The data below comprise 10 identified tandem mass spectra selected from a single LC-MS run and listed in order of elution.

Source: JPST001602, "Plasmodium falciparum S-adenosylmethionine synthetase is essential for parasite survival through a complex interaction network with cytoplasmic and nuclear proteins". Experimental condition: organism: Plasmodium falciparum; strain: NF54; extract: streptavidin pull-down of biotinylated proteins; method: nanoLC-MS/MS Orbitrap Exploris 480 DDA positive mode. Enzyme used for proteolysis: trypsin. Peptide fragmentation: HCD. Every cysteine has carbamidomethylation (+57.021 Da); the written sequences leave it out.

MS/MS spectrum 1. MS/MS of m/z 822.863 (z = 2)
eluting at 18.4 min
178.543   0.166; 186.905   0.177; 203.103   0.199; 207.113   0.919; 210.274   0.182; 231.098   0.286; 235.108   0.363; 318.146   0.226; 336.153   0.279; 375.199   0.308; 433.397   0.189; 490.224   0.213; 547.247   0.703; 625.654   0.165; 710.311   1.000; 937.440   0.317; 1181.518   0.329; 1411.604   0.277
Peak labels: 375.20 = y(3) +NNK; 490.22 = y(4) +D; 547.25 = y(5) +G; 710.31 = y(6) +Y; 937.44 = y(8) +NI; 235.11 = b(2) +AY; 336.15 = b(3) +T; 318.15 = b(3)-18; 207.11 = a(2); 203.10 = internal TE-28; 231.10 = internal TE
Top candidate: AYTEENNIYGDNNK
Match probability: 99%
Modified residues: none
Bonds covered: 7 of 13

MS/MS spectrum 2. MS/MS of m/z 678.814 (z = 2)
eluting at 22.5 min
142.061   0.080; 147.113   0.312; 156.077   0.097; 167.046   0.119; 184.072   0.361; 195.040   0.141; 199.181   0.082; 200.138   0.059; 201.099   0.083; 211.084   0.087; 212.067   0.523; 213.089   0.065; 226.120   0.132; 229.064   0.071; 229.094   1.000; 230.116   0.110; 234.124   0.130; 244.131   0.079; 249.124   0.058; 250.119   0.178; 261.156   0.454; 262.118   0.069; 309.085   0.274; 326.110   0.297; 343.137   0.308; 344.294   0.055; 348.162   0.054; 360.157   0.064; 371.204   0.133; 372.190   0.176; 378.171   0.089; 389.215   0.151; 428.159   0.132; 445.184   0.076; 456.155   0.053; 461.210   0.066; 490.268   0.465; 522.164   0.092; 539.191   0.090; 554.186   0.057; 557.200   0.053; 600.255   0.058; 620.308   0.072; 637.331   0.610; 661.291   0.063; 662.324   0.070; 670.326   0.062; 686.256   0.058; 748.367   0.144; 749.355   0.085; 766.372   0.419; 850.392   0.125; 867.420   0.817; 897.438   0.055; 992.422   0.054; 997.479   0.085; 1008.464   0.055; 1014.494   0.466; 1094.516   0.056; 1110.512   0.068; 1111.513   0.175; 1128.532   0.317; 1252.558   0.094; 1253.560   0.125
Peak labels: 147.11 = y(1) +K; 261.16 = y(2) +N; 389.22 = y(3) +Q; 490.27 = y(4) +T; 637.33 = y(5) +F; 766.37 = y(6) +E; 867.42 = y(7) +T; 1014.49 = y(8) +F; 1128.53 = y(9) +N; 229.09 = b(2) +NN; 343.14 = b(3) +N; 244.13 = y(2)-17; 371.20 = y(3)-18; 372.19 = y(3)-17; 620.31 = y(5)-17; 748.37 = y(6)-18; 850.39 = y(7)-17; 1111.51 = y(9)-17; 211.08 = b(2)-18; 212.07 = b(2)-17; 326.11 = b(3)-17; 201.10 = a(2); 230.12 = internal TQ; 234.12 = internal NF-28; 249.12 = internal FT; 262.12 = internal NF
Top candidate: NNNFTEFTQNK
Match probability: 99%
Modified residues: none
Bonds covered: 9 of 10

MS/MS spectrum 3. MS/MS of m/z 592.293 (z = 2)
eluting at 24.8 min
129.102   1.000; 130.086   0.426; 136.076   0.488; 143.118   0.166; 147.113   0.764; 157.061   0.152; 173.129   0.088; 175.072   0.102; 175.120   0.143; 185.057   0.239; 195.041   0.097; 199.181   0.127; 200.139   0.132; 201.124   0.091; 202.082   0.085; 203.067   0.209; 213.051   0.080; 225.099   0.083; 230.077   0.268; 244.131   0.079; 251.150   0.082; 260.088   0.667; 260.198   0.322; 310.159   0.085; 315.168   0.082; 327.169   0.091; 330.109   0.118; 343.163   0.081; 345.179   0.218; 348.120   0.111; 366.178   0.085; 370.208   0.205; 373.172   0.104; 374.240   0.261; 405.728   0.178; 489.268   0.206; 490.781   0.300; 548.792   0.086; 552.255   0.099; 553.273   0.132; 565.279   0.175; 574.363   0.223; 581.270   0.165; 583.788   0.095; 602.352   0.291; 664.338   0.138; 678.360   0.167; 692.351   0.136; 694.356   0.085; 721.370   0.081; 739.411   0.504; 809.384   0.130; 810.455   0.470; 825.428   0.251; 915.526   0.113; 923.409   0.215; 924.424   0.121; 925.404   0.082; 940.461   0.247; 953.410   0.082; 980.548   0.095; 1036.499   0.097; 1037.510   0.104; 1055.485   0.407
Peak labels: 175.12 = y(1) +R; 565.28 = y(4) +FNE; 678.36 = y(5) +I; 825.43 = y(6) +F; 940.46 = y(7) +D; 1055.49 = y(8) +D; 244.13 = b(2) +KD; 310.16 = b(5)^2+ +DFI
Top candidate: KDDFIFNER
Match probability: 90%
Modified residues: none
Bonds covered: 6 of 8

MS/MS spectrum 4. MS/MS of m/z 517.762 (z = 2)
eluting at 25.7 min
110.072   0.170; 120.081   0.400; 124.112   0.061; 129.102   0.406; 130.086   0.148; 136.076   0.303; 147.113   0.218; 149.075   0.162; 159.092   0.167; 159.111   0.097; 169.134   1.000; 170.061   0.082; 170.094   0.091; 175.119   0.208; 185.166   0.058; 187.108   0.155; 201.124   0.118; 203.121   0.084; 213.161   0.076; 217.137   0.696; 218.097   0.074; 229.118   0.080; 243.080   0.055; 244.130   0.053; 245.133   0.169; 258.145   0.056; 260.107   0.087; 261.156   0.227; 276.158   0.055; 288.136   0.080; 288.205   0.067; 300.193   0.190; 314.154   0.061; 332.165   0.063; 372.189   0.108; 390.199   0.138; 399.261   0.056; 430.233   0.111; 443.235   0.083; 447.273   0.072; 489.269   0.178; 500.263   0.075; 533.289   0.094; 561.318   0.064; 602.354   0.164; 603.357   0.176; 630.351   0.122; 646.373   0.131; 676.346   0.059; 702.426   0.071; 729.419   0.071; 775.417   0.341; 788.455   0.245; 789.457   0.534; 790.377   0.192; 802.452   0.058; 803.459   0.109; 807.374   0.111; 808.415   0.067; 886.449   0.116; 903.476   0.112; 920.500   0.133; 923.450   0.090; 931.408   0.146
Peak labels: 175.12 = y(1) +R; 288.21 = y(2) +I; 533.29 = y(4) +NM; 646.37 = y(5) +L; 775.42 = y(6) +E; 903.48 = y(7) +Q; 260.11 = b(2) +MQ; 886.45 = y(7)-17; 443.24 = y(7)-18^2+; 243.08 = b(2)-17
Top candidate: MQELNMIR
Match probability: 90%
Modified residues: none
Bonds covered: 6 of 7

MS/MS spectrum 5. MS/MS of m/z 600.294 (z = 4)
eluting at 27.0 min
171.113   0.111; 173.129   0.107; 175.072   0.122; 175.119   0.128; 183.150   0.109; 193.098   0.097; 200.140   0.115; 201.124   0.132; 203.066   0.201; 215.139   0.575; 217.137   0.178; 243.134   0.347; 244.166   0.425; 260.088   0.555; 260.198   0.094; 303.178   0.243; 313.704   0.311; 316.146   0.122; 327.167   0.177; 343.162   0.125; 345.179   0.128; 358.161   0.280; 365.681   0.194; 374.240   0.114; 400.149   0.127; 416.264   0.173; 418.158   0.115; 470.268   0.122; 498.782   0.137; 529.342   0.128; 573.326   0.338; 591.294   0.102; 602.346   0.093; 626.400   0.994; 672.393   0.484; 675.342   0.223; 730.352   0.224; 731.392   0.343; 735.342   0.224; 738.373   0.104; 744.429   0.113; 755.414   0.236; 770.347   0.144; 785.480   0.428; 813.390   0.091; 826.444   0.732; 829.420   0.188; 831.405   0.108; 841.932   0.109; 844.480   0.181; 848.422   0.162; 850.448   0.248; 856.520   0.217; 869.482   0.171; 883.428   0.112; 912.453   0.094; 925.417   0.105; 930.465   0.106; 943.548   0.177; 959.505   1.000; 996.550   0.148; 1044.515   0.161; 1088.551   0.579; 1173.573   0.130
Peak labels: 770.35 = y(6); 883.43 = y(7) +I; 735.34 = b(7); 848.42 = b(8) +I; 591.29 = b(11)^2+ +IGY; 930.47 = y(16)-17^2+; 831.41 = b(8)-17; 171.11 = a(2)
Top candidate: TPDHAVNIIGYGNYINDEHQK
Match probability: 90%
Modified residues: none
Bonds covered: 5 of 20
Probably mixed in: VPFRDDVTNEPLIQR (3+), giving 175.12 = y(1); 303.18 = y(2); 416.26 = y(3); 529.34 = y(4); 626.40 = y(5); 730.35 = b(6); 829.42 = b(7); 869.48 = y(7); 1044.52 = b(9)

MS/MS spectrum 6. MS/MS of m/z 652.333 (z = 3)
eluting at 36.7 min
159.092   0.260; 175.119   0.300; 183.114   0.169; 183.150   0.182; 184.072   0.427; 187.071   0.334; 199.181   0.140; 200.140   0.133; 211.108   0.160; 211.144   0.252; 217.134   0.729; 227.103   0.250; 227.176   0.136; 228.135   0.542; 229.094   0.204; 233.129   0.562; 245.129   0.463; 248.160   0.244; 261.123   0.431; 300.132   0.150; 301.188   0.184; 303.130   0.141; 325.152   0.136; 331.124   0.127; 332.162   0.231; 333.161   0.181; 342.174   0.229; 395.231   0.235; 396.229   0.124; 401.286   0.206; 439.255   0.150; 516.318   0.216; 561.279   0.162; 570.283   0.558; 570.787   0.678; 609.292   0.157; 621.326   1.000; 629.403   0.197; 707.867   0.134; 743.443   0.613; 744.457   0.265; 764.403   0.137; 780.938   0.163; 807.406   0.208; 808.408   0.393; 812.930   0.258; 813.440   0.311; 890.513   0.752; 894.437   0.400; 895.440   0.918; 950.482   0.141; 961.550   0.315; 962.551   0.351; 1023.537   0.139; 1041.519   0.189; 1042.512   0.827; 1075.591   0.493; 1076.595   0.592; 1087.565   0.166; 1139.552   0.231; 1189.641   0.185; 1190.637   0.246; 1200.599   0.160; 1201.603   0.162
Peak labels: 609.29 = y(5); 950.48 = y(8) +DLI; 1087.57 = y(9) +H; 707.87 = y(12)^2+ +IDV; 764.40 = y(13)^2+ +L; 812.93 = y(14)^2+ +P; 331.12 = b(4); 780.94 = y(14)-64^2+; 184.07 = b(3)-18; 303.13 = a(4)
Top candidate: GSGEPLIDVHDLISDM(ox)IK
Match probability: 90%
Modified residues: oxidation on M16
Bonds covered: 6 of 17
Probably mixed in: INNAFNLDILR (2+), giving 175.12 = y(1); 228.14 = b(2); 342.17 = b(3); 401.29 = y(3); 743.44 = y(6); 890.51 = y(7); 961.55 = y(8); 1075.59 = y(9)

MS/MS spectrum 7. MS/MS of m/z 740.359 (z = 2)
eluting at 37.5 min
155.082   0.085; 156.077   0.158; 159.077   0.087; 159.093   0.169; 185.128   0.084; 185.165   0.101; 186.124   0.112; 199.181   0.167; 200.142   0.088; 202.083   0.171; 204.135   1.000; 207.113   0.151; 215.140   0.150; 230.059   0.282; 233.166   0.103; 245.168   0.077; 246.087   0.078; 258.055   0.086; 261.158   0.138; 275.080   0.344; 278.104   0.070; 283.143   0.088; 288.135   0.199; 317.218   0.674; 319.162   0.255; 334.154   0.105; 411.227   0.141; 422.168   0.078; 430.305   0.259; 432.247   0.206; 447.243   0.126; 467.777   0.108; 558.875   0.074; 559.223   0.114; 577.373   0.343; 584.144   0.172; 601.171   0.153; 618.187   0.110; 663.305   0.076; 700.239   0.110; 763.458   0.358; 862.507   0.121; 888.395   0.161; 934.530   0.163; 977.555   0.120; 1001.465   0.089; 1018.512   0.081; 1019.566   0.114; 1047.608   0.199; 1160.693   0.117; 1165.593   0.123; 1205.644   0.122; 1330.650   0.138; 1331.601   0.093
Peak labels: 204.14 = y(2) +GK; 317.22 = y(3) +L; 430.31 = y(4) +I; 577.37 = y(5) +F; 763.46 = y(6) +W; 862.51 = y(7) +V; 977.56 = y(8) +D; 1205.64 = y(10) +NN; 275.08 = b(2) +CN; 618.19 = b(5) +NND; 186.12 = y(2)-18; 258.06 = b(2)-17; 601.17 = b(5)-17; 700.24 = b(6)-17; 334.15 = internal WF; 447.24 = internal WFI; 159.09 = immonium W
Top candidate: CNNNDVWFILGK
Match probability: 99%
Modified residues: only the fixed ones
Bonds covered: 8 of 11

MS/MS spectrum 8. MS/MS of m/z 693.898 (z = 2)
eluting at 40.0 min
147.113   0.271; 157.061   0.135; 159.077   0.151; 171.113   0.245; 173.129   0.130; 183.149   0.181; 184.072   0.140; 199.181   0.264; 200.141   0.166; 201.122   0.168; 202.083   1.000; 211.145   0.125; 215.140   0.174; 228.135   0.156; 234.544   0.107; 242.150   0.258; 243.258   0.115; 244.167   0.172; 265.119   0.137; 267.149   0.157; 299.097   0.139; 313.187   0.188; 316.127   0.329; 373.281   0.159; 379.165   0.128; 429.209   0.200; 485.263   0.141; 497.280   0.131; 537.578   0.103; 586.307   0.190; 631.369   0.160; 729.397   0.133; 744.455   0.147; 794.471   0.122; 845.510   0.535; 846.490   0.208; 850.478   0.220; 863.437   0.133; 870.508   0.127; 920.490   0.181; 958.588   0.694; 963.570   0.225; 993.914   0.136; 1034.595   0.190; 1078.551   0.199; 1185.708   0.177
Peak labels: 147.11 = y(1) +K; 373.28 = y(3) +LI; 631.37 = y(5) +EE; 744.46 = y(6) +L; 845.51 = y(7) +T; 958.59 = y(8) +L; 1185.71 = y(10) +NI; 202.08 = b(2) +NS; 316.13 = b(3) +N; 429.21 = b(4) +I; 184.07 = b(2)-18; 299.10 = b(3)-17; 200.14 = internal NI-28; 215.14 = internal LT; 228.14 = internal NI; 485.26 = internal LEEL
Top candidate: NSNILTLEELIK
Match probability: 99%
Modified residues: none
Bonds covered: 8 of 11

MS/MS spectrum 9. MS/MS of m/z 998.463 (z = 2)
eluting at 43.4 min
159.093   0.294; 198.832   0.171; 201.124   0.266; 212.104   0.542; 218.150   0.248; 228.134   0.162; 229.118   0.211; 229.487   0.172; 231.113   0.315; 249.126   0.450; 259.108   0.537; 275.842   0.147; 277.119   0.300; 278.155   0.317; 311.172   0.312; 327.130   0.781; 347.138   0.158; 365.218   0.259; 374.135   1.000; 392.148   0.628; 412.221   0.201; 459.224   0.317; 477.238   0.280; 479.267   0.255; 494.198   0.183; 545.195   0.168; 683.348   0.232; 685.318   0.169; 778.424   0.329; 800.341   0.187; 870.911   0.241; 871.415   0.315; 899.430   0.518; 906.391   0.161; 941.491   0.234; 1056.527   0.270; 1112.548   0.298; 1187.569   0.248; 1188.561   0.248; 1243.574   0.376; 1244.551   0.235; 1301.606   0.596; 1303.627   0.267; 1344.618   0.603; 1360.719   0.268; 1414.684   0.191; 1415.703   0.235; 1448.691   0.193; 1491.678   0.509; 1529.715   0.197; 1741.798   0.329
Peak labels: 278.16 = y(2) +MK; 683.35 = y(5) +YEI; 899.43 = y(7) +SE; 1112.55 = y(9) +NV; 1243.57 = y(10) +M; 1344.62 = y(11) +T; 1491.68 = y(12) +F; 277.12 = b(2) +EF; 392.15 = b(3) +D; 259.11 = b(2)-18; 374.14 = b(3)-18; 249.13 = a(2); 347.14 = internal TMN; 477.24 = internal DIFT
Top candidate: EFDIFTMNVSEYEIMK
Match probability: 99%
Modified residues: none
Bonds covered: 9 of 15
Probably mixed in: AALPNDINMDYWLNFAK (2+), giving 218.15 = y(2); 365.22 = y(3); 479.27 = y(4); 778.42 = y(6); 941.49 = y(7); 1301.61 = y(10); 1414.68 = y(11); 1529.72 = y(12)

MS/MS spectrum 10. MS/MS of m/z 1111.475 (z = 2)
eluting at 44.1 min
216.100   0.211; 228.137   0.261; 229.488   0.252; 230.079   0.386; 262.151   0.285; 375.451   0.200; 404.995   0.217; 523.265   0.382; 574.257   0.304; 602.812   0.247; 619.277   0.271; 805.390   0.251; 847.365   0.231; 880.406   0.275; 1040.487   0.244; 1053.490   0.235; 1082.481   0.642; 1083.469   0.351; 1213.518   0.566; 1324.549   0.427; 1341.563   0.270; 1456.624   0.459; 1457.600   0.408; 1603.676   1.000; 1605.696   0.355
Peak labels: 262.15 = y(2) +SR; 523.27 = y(4) +NF; 1082.48 = y(9); 1213.52 = y(10) +M; 1341.56 = y(11) +Q; 1456.62 = y(12) +D; 1603.68 = y(13) +F; 619.28 = b(5); 1324.55 = y(11)-17; 228.14 = internal NI; 230.08 = internal DN
Top candidate: EFDNIFDQMSDELDNFSR
Match probability: 90%
Modified residues: none
Bonds covered: 7 of 17